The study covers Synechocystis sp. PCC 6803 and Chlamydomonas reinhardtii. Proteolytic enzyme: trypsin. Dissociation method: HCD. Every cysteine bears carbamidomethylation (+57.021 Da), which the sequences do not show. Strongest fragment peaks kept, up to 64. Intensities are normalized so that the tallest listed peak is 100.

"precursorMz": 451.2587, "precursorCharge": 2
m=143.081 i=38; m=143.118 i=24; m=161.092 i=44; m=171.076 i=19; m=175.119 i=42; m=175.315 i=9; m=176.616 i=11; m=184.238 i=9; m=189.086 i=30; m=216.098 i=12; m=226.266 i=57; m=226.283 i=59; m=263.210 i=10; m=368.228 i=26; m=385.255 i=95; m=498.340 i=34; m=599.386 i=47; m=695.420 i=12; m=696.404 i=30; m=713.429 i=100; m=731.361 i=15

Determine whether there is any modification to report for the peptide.
No.

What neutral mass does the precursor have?
Using (m/z − 1.00728) × 2, the mass is 900.503 Da.

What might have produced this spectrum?
STNTLPLR
Conf.: 0.99
Alternative assignments: -

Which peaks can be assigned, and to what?
y1 at 175.119 | y3 at 385.255 | y4 at 498.340 | y5 at 599.386 | y6 at 713.429 | b2 at 189.086 | y3-NH3 at 368.228 | y6-H2O at 695.420 | y6-NH3 at 696.404 | b2-H2O at 171.076 | a2 at 161.092 | int TN at 216.098

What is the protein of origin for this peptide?
DNA-directed RNA polymerase subunit beta' N-terminal section (rpoC1A, Q8HUG9, Chlamydomonas reinhardtii), residues 435 to 442 (other genes whose proteins hold it: 1).

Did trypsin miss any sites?
There are none.

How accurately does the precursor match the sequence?
Against the calculated m/z of 451.2587, the error is 0.0 ppm.